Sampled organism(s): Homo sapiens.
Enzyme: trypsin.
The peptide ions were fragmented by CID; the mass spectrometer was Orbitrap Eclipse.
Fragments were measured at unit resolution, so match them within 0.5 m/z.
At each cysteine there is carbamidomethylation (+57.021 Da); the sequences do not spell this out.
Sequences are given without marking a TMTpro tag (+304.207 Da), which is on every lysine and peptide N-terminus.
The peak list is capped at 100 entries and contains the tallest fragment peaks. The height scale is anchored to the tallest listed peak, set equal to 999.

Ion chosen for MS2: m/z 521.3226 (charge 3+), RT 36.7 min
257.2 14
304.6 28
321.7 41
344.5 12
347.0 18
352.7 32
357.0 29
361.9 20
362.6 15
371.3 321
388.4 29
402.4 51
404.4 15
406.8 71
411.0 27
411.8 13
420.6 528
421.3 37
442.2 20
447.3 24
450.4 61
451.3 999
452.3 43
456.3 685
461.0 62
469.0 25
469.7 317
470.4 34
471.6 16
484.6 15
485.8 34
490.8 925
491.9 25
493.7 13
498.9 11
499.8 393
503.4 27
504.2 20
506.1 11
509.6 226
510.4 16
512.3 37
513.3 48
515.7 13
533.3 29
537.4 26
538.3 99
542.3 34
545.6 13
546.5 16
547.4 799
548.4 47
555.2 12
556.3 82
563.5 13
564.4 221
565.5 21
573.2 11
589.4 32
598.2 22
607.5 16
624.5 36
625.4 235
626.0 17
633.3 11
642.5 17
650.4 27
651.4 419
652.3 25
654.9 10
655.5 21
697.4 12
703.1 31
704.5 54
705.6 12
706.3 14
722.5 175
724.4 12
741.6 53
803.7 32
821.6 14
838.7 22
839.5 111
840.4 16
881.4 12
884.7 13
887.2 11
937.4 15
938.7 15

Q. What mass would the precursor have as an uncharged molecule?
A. Result 1560.946 Da; calc: (m/z − 1.00728) × 3.

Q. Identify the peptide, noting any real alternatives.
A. HAEVVASIK - very high

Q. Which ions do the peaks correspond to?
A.
451.3  y(1)
490.8  b(7)-H2O²⁺
547.4  b(8)-H2O²⁺ or y(2)-NH3
456.3  b(6)²⁺
420.6  b(5)²⁺
651.4  y(3)
499.8  b(7)²⁺
371.3  b(4)²⁺
564.4  y(2)
722.5  y(4)
556.3  b(8)²⁺
461.0  y(6)²⁺
513.3  b(2)
452.3  y(1) 13C
652.3  y(3) 13C
565.5  y(2) 13C
361.9  y(4)²⁺